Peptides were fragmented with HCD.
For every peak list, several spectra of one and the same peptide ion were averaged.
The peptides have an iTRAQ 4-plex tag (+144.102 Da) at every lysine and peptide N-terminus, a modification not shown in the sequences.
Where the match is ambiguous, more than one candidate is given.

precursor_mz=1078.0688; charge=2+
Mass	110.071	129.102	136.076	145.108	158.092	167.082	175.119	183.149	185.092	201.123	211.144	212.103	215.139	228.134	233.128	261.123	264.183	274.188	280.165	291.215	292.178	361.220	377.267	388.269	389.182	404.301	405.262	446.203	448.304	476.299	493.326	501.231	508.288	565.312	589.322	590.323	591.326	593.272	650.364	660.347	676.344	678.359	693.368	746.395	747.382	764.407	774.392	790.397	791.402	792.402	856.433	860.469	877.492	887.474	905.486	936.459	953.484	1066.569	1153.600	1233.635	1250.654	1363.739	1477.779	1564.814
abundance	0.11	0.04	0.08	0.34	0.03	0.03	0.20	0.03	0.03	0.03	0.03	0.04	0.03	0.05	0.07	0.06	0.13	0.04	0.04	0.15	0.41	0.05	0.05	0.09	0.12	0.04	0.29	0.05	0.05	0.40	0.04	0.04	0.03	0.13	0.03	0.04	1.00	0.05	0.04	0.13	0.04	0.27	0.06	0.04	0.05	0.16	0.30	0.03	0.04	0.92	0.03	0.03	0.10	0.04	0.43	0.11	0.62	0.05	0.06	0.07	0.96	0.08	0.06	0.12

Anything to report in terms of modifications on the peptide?
None to report.

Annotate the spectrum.
175.119 y1 +R; 274.188 y2 +V; 361.220 y3 +S; 508.288 y4 +F; 565.312 y5 +G; 693.368 y6 +Q; 856.433 y7 +Y; 953.484 y8 +P; 1066.569 y9 +I; 1153.600 y10 +S; 1250.654 y11 +P; 1363.739 y12 +I; 1477.779 y13 +N; 1564.814 y14 +S; 292.178 b1 +F; 405.262 b2 +L; 476.299 b3 +A; 591.326 b4 +D; 678.359 b5 +S; 792.402 b6 +N; 905.486 b7 +I; 158.092 y1-NH3; 676.344 y6-NH3; 936.459 y8-NH3; 1233.635 y11-NH3; 660.347 b5-H2O; 774.392 b6-H2O; 887.474 b7-H2O; 264.183 a1; 377.267 a2; 448.304 a3; 650.364 a5; 764.407 a6; 877.492 a7; 167.082 internal PS-H2O; 183.149 internal IP-CO; 185.092 internal PS; 201.123 internal SI; 211.144 internal IP; 228.134 internal NI; 233.128 internal PY-CO; 261.123 internal PY; 389.182 internal PYQ; 446.203 internal PYQG; 593.272 internal PYQGF; 136.076 Y immonium; 145.108 whole tag

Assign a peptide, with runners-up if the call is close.
- FLADSNIPSIPYQGFSVR (0.99)

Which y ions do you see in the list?
y1, y2, y3, y4, y5, y6, y7, y8, y9, y10, y11, y12, y13 and y14.

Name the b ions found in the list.
b1, b2, b3, b4, b5, b6 and b7.

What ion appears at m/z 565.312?
Peak m/z 565.312 -> y5: the last 5 residues (GFSVR), charge 1+.